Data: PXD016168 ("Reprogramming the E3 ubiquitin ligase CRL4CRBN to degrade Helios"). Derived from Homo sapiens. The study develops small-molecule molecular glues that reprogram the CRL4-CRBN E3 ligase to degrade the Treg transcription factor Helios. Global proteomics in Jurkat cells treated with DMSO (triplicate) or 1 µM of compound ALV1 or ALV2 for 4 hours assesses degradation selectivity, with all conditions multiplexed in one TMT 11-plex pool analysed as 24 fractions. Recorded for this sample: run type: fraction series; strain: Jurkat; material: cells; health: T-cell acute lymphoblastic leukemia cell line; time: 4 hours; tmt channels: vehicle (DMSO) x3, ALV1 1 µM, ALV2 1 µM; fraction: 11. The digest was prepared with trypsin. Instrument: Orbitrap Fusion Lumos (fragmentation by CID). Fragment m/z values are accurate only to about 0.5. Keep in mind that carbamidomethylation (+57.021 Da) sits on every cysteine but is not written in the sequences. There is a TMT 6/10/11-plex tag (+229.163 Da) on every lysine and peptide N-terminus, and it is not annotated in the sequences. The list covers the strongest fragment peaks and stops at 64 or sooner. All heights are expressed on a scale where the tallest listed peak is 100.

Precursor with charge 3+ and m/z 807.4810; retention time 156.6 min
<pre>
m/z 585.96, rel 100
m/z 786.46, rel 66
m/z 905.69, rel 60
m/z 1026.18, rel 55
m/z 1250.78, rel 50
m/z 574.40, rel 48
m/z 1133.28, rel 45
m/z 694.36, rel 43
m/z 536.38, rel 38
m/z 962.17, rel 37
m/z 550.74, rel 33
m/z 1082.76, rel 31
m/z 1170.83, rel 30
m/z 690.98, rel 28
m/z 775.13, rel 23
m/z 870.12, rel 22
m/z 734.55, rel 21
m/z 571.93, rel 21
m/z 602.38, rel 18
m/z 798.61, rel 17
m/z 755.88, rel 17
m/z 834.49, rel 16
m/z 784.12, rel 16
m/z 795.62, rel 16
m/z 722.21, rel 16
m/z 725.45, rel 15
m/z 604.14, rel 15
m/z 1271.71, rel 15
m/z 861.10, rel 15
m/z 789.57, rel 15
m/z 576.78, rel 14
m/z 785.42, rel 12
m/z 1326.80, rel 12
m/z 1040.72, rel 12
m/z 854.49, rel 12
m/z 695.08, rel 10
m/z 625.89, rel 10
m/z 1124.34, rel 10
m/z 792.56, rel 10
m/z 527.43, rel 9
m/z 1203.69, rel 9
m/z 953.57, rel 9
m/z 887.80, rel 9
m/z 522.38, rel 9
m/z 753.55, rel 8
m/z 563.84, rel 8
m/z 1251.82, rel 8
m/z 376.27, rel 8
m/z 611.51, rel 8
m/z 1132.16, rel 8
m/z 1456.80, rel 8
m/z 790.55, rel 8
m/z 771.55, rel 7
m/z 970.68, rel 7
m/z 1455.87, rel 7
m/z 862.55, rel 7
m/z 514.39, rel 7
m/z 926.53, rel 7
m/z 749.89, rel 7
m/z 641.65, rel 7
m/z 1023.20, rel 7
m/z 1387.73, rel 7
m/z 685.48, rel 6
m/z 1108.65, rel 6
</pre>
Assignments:
611.51 → y5
753.55 → y7
854.49 → y8
1040.72 → y10
1250.78 → y12
625.89 → y12²⁺
970.68 → b5
536.38 → b6²⁺
1170.83 → b7
585.96 → b7²⁺
690.98 → b9²⁺
734.55 → b10²⁺
784.12 → b11²⁺
834.49 → b12²⁺
870.12 → b13²⁺
905.69 → b14²⁺
962.17 → b15²⁺
1026.18 → b16²⁺
1082.76 → b17²⁺
1133.28 → b18²⁺
775.13 → b11-H2O²⁺
861.10 → b13-H2O²⁺
1124.34 → b18-H2O²⁺
1251.82 → y12+i
Hits:
- KQPTGTVPLSVTAALQLTH	0.99
PTMs: only the fixed ones | Chemical formula: C103[13C]8H188N26[15N]2O31 | Measured neutral mass: 2419.421 Da | Cleavage: one end was not made by the enzyme